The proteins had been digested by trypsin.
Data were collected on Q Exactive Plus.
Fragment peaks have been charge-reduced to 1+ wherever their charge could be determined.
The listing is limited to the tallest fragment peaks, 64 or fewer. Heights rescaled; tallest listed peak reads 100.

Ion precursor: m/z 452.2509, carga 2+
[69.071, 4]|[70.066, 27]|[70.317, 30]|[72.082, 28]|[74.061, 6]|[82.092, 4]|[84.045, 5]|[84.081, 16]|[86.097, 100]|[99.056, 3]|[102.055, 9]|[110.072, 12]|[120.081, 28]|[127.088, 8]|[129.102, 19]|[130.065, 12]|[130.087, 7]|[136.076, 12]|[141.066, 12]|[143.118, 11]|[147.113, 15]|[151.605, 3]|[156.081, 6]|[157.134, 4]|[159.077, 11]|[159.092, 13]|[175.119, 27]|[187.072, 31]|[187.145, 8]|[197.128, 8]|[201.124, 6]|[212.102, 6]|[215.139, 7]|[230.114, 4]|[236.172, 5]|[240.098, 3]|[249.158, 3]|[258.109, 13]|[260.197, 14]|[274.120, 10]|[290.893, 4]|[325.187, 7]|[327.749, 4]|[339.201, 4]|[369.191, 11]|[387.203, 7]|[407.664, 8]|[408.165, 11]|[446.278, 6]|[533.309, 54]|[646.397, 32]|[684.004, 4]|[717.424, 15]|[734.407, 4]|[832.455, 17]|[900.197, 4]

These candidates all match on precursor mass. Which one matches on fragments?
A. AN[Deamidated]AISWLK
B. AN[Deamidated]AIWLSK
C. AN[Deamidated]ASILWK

It is A, AN[Deamidated]AISWLK.

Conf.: 99%
Annotated peaks:
mz,ion
84.081,imm(K-NH3)
86.097,imm(L/I)
129.102,y1-H2O
130.087,y1-NH3
147.113,y1
159.077,a2
159.092,imm(W)
187.072,b2
201.124,internal IS
230.114,a3
240.098,b3-H2O
258.109,b3
260.197,y2
274.120,internal SW
369.191,internal ISW-H2O
387.203,internal ISW
446.278,y3
533.309,y4
646.397,y5
717.424,y6
832.455,y7